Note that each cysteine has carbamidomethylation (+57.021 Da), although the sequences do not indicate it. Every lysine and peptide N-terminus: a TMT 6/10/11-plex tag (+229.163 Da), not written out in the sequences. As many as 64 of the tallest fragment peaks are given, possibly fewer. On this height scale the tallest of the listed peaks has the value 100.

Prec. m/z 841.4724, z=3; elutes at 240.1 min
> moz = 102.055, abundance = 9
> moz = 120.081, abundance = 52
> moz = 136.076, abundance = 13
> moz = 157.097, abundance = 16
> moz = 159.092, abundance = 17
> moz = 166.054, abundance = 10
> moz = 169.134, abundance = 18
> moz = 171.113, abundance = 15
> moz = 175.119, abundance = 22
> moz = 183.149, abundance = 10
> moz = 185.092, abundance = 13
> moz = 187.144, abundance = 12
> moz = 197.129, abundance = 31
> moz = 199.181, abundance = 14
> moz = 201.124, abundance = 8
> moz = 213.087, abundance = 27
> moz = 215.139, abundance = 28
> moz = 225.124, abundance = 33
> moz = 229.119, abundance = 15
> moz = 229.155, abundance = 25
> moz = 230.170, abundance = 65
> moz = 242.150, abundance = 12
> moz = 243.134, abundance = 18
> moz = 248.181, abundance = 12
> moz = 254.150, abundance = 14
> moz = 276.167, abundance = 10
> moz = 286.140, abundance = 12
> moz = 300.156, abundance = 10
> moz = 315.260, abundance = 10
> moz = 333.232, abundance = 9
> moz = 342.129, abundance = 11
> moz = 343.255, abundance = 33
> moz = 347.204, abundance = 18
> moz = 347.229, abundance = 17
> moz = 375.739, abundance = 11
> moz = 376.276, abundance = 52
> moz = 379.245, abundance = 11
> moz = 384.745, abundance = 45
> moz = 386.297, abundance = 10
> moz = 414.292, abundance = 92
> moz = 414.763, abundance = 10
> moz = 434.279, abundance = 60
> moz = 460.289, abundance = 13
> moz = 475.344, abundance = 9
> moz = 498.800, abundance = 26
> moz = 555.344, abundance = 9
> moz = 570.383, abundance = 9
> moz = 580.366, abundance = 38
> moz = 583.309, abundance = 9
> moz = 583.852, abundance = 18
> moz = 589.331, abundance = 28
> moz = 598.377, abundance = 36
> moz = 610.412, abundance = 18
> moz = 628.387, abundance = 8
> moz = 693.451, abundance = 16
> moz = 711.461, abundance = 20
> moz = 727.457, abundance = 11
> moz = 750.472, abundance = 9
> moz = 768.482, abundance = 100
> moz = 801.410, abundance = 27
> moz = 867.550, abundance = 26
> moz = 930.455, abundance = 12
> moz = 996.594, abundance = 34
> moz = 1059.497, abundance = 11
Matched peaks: {"175.12": "y1 +R", "276.17": "y2 +T", "347.20": "y3 +A", "460.29": "y4 +L", "589.33": "y5 +E", "801.41": "y7 +PD", "930.46": "y8 +E", "1059.50": "y9 +E", "343.26": "b1 +L", "414.29": "b2 +A", "598.38": "b4 +PS", "711.46": "b5 +L", "768.48": "b6 +G", "867.55": "b7 +V", "996.59": "b8 +E", "580.37": "b4-H2O", "693.45": "b5-H2O", "750.47": "b6-H2O", "315.26": "a1", "386.30": "a2", "570.38": "a4", "242.15": "internal-LGA", "286.14": "internal-GVE", "300.16": "internal-ELG", "342.13": "internal-EPD", "583.31": "internal-PSLGVE", "102.06": "Imm-E", "230.17": "tag ion"}
Candidate: LAPSLGVELGALLEEPDELATR
Posterior probability: 0.99
Elemental formula: C109[13C]4H189N26[15N]O37 | Mass error: +4.4 ppm | Share of listed intensity explained: 50% | Bonds covered: 15 of 21 | From protein: NAD-dependent epimerase/dehydratase domain-containing protein (EHUX00137_LOCUS38054, A0A7S3WZL8) | Position in protein: 292-313 | Species: Emiliania huxleyi | Neutral mass: 2521.395 Da | Stretches of unproven order: P3-S4, L9-L13, P16-D17

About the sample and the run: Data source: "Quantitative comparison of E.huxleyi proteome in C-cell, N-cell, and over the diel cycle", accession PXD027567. Sample: Emiliania huxleyi. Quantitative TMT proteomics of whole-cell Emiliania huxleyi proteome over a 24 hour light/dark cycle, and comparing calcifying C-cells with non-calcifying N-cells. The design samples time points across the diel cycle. Enzymatic digestion was performed using trypsin. The instrument in this experiment was Q Exactive HF; ions were fragmented by HCD.